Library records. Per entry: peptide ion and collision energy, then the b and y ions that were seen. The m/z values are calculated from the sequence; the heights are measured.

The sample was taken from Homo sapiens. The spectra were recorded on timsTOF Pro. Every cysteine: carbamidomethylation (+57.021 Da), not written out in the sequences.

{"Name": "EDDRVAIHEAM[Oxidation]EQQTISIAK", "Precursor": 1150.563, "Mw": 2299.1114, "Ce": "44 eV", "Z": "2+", "peaks": [[418.266, 100.0, "y4"], [615.273, 85.2, "b5"], [632.398, 81.5, "y6"], [799.394, 90.7, "b7"], [1412.611, 87.1, "b12"]]}

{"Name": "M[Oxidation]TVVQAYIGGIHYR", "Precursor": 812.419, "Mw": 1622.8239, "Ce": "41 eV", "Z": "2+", "peaks": [[249.090, 32.1, "b2"], [338.182, 4.1, "y2"], [348.159, 51.2, "b3"], [447.227, 32.9, "b4"], [475.241, 28.1, "y3"], [575.286, 8.9, "b5"], [588.325, 13.4, "y4"], [645.347, 24.0, "y5"], [646.323, 32.5, "b6"], [702.368, 100.0, "y6"], [809.386, 9.8, "b7"], [815.452, 54.9, "y7"], [922.470, 25.2, "b8"], [978.516, 31.7, "y8"], [979.492, 38.2, "b9"], [1049.553, 45.5, "y9"], [1149.597, 9.8, "b11"], [1177.611, 30.1, "y10"], [1276.680, 28.9, "y11"], [1375.748, 10.6, "y12"]]}

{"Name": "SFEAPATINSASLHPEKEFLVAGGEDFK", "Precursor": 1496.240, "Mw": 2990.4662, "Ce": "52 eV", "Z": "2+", "peaks": [[294.181, 76.9, "y2"], [364.150, 89.2, "b3"], [409.208, 100.0, "y3"], [595.272, 35.4, "y5"], [652.294, 38.5, "y6"], [723.331, 66.2, "y7"], [817.409, 66.2, "b8"], [931.452, 18.5, "b9"], [935.483, 75.4, "y9"], [1082.552, 64.6, "y10"], [1089.521, 15.4, "b11"]]}

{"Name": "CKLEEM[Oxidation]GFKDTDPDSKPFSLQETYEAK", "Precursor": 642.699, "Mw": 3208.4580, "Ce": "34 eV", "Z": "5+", "peaks": [[218.150, 65.3, "y2"], [289.133, 41.7, "b2"], [306.155, 66.2, "y5++"], [347.193, 76.4, "y3"], [402.217, 44.9, "b3"], [404.172, 47.2, "b6++"], [510.256, 28.3, "y4"], [531.260, 44.9, "b4"], [570.265, 38.6, "b9++"], [611.304, 50.4, "y5"], [627.778, 41.7, "b10++"], [656.825, 46.5, "y11++"], [660.302, 50.4, "b5"], [678.302, 26.0, "b11++"], [735.816, 100.0, "b12++"], [740.346, 81.9, "y6"], [764.388, 51.2, "y13++"], [807.338, 39.4, "b6"], [821.902, 48.0, "y14++"], [841.855, 40.2, "b14++"], [864.359, 55.1, "b7"], [868.405, 43.3, "y7"], [885.371, 35.4, "b15++"], [978.465, 26.0, "y17++"], [981.489, 31.5, "y8"], [1011.427, 30.7, "b8"], [1068.521, 24.4, "y9"], [1215.589, 26.0, "y10"], [1312.642, 27.6, "y11"], [1470.624, 35.4, "b12"]]}

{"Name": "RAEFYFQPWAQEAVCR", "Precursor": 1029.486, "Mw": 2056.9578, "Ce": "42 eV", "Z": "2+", "peaks": [[335.150, 100.0, "y2"], [357.188, 90.9, "b3"], [434.218, 52.7, "y3"], [505.255, 89.1, "y4"], [667.320, 90.9, "b5"], [762.356, 80.0, "y6"], [814.388, 98.2, "b6"], [942.447, 45.5, "b7"], [1296.616, 18.2, "b10"], [1424.675, 69.1, "b11"]]}

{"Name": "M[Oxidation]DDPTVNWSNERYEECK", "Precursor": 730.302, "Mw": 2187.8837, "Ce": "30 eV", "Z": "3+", "peaks": [[263.070, 100.0, "b2"], [378.097, 58.3, "b3"], [436.186, 14.1, "y3"], [442.700, 49.4, "y6++"], [507.221, 41.7, "y7++"], [565.229, 42.3, "y4"], [576.197, 34.0, "b5"], [607.759, 46.1, "y9++"], [675.265, 16.7, "b6"], [728.292, 45.5, "y5"], [731.307, 75.0, "b12++"], [757.820, 35.3, "y11++"], [807.354, 19.9, "y12++"], [857.878, 37.2, "y13++"], [884.393, 31.4, "y6"], [906.404, 81.4, "y14++"], [963.918, 7.0, "y15++"], [1021.431, 32.1, "y16++"], [1214.511, 6.4, "y9"]]}

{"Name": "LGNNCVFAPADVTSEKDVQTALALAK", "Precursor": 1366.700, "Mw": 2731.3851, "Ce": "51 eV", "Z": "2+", "peaks": [[402.271, 51.1, "y4"], [515.355, 60.6, "y5"], [559.229, 78.7, "b5"], [658.298, 100.0, "b6"], [687.440, 25.5, "y7"], [805.366, 74.5, "b7"], [815.499, 52.1, "y8"], [876.403, 57.5, "b8"], [1474.811, 62.7, "y14"]]}

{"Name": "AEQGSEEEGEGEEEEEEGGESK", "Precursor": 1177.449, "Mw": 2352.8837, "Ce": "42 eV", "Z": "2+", "peaks": [[234.145, 100.0, "y2"], [386.167, 48.9, "b4"], [420.209, 39.1, "y4"], [473.199, 28.3, "b5"], [477.230, 100.0, "y5"], [602.242, 64.1, "b6"], [606.273, 13.0, "y6"], [731.284, 44.6, "b7"], [735.316, 45.7, "y7"], [860.327, 71.7, "b8"], [864.358, 25.0, "y8"], [917.348, 26.1, "b9"], [993.401, 88.0, "y9"], [1046.391, 28.3, "b10"], [1232.455, 63.0, "b12"], [1308.507, 52.2, "y12"], [1494.571, 25.0, "y14"], [1619.583, 48.9, "b15"], [1623.614, 27.2, "y15"]]}

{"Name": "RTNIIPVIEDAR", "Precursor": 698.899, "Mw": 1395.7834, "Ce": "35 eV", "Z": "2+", "peaks": [[246.156, 98.9, "y2"], [361.183, 46.8, "y3"], [485.283, 100.0, "b4"], [598.367, 57.5, "b5"], [702.378, 10.6, "y6"], [794.488, 86.2, "b7"], [799.431, 47.9, "y7"], [912.515, 28.7, "y8"], [1036.615, 51.1, "b9"], [1151.642, 42.6, "b10"], [1222.679, 54.2, "b11"], [1240.690, 11.7, "y11"]]}